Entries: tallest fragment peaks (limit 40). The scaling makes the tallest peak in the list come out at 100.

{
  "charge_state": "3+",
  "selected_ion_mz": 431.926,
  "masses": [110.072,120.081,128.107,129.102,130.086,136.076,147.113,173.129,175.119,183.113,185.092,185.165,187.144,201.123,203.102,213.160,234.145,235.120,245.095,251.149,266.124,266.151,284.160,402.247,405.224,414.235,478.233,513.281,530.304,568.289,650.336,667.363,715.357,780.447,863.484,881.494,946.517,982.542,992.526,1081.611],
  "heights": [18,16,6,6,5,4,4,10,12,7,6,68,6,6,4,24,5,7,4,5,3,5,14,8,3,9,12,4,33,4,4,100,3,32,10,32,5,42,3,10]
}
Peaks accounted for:
110.072 imm H
173.129 int. VT-CO
175.119 y1
183.113 int. VT-H2O
185.092 int. TT-H2O
185.165 a2
201.123 int. VT
203.102 int. TT
213.160 b2
251.149 int. LH
266.124 int. HQ
402.247 y3
513.281 y4-NH3
530.304 y4
650.336 y5-NH3
667.363 y5
780.447 y6
863.484 y7-H2O
881.494 y7
982.542 y8
1081.611 y9
Best hit: VLVTTLHQNLR
Estimated confidence: near certain
Close rivals: none
Modified residues: none
Molecular formula: C57H100N18O16
Calculated mass: 1292.7565 Da
Explained intensity: 78%
Precursor neutral mass: 1292.756 Da
Residues whose order the peaks leave open: V1-L2, N9-L10

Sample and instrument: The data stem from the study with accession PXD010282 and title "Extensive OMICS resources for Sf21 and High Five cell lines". The study's record names Spodoptera frugiperda and Trichoplusia ni. Sample conditions: strain: Sf21; material: cells; extract: tryptic peptides, high pH reversed-phase prefractionated; method: MaxQuant Andromeda peak list, HCD FTMS. The digesting enzyme was trypsin. Where isotope peaks gave a fragment's charge, it was converted to its singly charged m/z.